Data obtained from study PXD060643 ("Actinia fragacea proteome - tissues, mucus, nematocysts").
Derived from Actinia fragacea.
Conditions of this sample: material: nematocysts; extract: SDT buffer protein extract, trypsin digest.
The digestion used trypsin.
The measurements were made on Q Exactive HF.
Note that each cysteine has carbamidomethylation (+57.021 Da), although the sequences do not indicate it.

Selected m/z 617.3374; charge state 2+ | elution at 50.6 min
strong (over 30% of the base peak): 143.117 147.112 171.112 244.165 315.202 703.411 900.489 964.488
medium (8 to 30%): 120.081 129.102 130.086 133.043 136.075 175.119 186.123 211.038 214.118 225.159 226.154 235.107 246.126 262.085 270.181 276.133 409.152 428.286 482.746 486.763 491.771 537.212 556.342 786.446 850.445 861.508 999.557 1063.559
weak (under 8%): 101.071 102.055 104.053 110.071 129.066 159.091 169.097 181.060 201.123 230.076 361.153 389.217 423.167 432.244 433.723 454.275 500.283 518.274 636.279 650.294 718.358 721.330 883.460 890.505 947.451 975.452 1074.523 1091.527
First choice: GIVNM[+15.9949]FQIAPK
Certainty: high
Formula: C56H92N14O15S
Monoisotopic mass: 1232.6587 Da
Matched intensity: 77%
Bonds covered: 9 of 10
Order taken from the database: G1-I2
Ion assignments:
- imm(Q), 101.071
- imm(M), 104.053
- imm(F), 120.081
- y1-H2O, 129.102
- y1-NH3, 130.086
- a2, 143.117
- y1, 147.112
- internal AP, 169.097
- b2, 171.112
- internal VN-CO, 186.123
- internal VN, 214.118
- y2-H2O, 226.154
- y2, 244.165
- internal NM[+15.9949], 262.085
- b3, 270.181
- internal FQ, 276.133
- y3, 315.202
- internal VNM[+15.9949], 361.153
- internal FQI, 389.217
- internal NM[+15.9949]F, 409.152
- internal M[+15.9949]FQ, 423.167
- y4, 428.286
- y8++, 482.746
- internal NM[+15.9949]FQ, 537.212
- y5, 556.342
- y6, 703.411
- y7-CH4SO, 786.446
- y7, 850.445
- y8-CH4SO, 900.489
- y8, 964.488
- y9-CH4SO, 999.557
- y9, 1063.559